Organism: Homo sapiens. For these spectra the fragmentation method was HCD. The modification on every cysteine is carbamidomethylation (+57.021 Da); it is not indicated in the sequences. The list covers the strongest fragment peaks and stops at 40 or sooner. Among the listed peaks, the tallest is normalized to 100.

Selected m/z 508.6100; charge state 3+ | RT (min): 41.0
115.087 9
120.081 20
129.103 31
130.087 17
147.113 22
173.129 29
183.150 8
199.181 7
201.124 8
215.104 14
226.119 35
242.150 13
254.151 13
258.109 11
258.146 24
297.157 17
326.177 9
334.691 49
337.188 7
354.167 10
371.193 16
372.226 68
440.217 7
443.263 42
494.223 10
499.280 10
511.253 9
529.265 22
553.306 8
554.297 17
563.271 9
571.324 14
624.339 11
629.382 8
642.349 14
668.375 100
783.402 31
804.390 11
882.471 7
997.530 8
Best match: ASLQELVDPQAPQK
Probability: 0.99
Lower-ranked matches: -
PTMs: none
Molecular formula: C66H110N18O23
Mass error: +5.9 ppm
Matched intensity: 84%
Backbone bonds with an ion: 8 of 13
Source protein: tRNA (guanine-N(7)-)-methyltransferase non-catalytic subunit WDR4 (WDR4, P57081)
Taxon: Homo sapiens
Neutral mass: 1522.808 Da
Order not shown by the fragments: A1-E5, P12-Q13
Identified fragments: 129.103 (y1-H2O), 130.087 (y1-NH3), 147.113 (y1), 173.129 (internal SL-CO), 201.124 (internal SL), 215.104 (internal VD), 226.119 (internal PQ), 242.150 (internal LQ), 254.151 (b3-H2O), 258.109 (internal QE), 258.146 (y2-NH3), 297.157 (internal PQA), 326.177 (y6-NH3++), 334.691 (y6++), 371.193 (internal LQE), 372.226 (y3), 440.217 (internal VDPQ), 443.263 (y4), 511.253 (b5-H2O), 529.265 (b5), 554.297 (y5-NH3), 571.324 (y5), 624.339 (b6-H2O), 642.349 (b6), 668.375 (y6), 783.402 (y7), 882.471 (y8)